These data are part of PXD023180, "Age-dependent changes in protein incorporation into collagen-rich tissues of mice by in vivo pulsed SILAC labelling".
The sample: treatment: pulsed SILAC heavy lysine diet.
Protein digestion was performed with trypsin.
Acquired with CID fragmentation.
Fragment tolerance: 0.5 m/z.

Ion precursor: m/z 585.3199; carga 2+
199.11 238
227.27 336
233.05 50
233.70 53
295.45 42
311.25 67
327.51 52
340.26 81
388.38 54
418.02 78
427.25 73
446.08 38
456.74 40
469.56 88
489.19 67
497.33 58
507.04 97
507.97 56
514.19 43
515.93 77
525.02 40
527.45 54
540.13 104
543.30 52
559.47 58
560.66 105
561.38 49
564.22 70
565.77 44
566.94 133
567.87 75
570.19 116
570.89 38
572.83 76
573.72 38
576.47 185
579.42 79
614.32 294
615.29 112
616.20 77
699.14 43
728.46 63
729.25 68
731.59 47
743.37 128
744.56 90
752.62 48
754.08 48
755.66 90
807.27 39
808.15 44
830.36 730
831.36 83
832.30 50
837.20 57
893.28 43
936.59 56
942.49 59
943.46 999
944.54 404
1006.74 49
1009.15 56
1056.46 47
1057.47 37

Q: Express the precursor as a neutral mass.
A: 1168.625 Da, i.e. (m/z − 1.00728) × 2.

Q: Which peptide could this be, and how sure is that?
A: LLLSDMWASK[Label:13C(6)]
Confidence: almost certain
Next best: none

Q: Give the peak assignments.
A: 311.25 (y_3); 497.33 (y_4); 743.37 (y_6); 830.36 (y_7); 943.46 (y_8); 1056.46 (y_9); 227.27 (b_2); 340.26 (b_3); 427.25 (b_4); 199.11 (a_2); 576.47 (precursor-H2O^2); 831.36 (y_7 M+1); 944.54 (y_8 M+1); 1057.47 (y_9 M+1)

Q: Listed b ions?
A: b2, b3 and b4.

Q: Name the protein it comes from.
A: Plakophilin-1 (Pkp1, P97350), residues 687 to 696.

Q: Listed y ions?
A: y3, y4, y6, y7, y8 and y9.

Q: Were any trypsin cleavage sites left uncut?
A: No missed sites.